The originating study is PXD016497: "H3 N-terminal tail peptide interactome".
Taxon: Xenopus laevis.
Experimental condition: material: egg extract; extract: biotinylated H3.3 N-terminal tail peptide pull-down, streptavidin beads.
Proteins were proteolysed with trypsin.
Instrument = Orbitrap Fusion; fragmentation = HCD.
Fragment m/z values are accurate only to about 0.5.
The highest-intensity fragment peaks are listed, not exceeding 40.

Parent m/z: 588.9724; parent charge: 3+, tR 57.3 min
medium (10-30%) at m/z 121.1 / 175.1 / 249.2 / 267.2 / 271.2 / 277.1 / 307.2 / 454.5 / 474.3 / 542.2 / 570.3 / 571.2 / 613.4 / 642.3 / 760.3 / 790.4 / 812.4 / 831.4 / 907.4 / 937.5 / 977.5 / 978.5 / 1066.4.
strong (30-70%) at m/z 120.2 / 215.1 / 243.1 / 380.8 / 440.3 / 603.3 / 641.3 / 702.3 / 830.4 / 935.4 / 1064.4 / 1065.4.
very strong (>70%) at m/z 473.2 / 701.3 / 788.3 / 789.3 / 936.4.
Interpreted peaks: 120.2: imm F; 175.1: y1; 271.2: y2-NH3; 473.2: y4; 474.3: y4 isotope; 542.2: b5; 570.3: y5-H2O; 613.4: a6; 641.3: b6; 642.3: b6 isotope; 701.3: y6; 788.3: b7; 812.4: y7-H2O; 830.4: y7; 831.4: y7 isotope; 935.4: b8; 977.5: y8; 978.5: y8 isotope; 1064.4: b9
Best candidate: AGQREVFFELN(deam)GQLR, fairly confident / AGQREVFFELNGQ(deam)LR, doubtful
Localization is not certain.
PTMs: deamidation on N11
Elemental formula: C78H121N23O24
Error: -0.1 ppm
Cleavages seen: 7 of 14
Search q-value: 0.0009